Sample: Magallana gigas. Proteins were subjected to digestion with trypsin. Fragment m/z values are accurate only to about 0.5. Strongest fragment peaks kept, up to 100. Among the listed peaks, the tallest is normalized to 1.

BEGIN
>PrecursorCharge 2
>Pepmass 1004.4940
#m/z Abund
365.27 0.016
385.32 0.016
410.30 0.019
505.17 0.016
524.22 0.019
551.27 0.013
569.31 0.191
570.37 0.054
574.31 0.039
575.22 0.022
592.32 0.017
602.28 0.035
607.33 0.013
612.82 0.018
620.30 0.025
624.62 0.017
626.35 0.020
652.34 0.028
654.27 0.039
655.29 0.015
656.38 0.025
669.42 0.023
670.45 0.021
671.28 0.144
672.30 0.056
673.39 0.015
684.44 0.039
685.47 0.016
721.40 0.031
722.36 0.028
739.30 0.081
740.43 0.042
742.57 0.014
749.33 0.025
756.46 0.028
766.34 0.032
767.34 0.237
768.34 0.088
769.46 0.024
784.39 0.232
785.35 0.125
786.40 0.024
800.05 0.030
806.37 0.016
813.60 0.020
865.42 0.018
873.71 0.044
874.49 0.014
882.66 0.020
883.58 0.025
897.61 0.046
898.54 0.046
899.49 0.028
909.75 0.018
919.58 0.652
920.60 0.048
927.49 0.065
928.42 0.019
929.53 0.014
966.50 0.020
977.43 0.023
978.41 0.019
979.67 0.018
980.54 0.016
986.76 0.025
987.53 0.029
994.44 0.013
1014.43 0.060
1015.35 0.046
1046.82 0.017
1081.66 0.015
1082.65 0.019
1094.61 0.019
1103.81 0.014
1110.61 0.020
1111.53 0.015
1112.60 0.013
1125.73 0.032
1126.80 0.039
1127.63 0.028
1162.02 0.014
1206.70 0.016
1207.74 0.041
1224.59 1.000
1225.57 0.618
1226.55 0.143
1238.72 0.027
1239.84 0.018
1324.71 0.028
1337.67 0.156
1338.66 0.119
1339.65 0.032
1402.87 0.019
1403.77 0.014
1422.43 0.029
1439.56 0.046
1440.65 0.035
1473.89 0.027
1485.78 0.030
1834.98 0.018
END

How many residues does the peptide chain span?
17 residues.

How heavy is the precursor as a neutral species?
2006.973 Da, which is the difference m/z − 1.00728 multiplied by 2.

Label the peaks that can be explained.
569.31 y5; 684.44 y6; 927.49 y8; 1014.43 y9; 1224.59 y11; 1337.67 y12; 669.42 y12(2+); 800.05 y14(2+); 671.28 b5; 784.39 b6; 994.44 b8; 1324.71 b11; 1439.56 b12; 1110.61 y10-NH3; 654.27 b5-NH3; 766.34 b6-H2O; 767.34 b6-NH3; 977.43 b8-NH3; 756.46 a6; 570.37 y5 isotope; 655.29 b5-NH3 isotope; 672.30 b5 isotope; 685.47 y6 isotope; 768.34 b6-NH3 isotope; 785.35 b6 isotope; 928.42 y8 isotope; 1015.35 y9 isotope; 1111.53 y10-NH3 isotope; 1225.57 y11 isotope; 1338.66 y12 isotope; 1440.65 b12 isotope

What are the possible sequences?
#1 DFFNFLPLSNEDPSPIR | high

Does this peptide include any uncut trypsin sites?
Zero missed sites.

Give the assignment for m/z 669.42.
The peak at m/z 669.42 is the ion y12(2+), which here means the last 12 residues (LPLSNEDPSPIR), charge 2+.

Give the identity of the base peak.
What appears at m/z 1224.59 is y11, namely the last 11 residues (PLSNEDPSPIR), charge 1+.

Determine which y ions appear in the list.
y5, y6, y8, y9, y11, y12 and y14.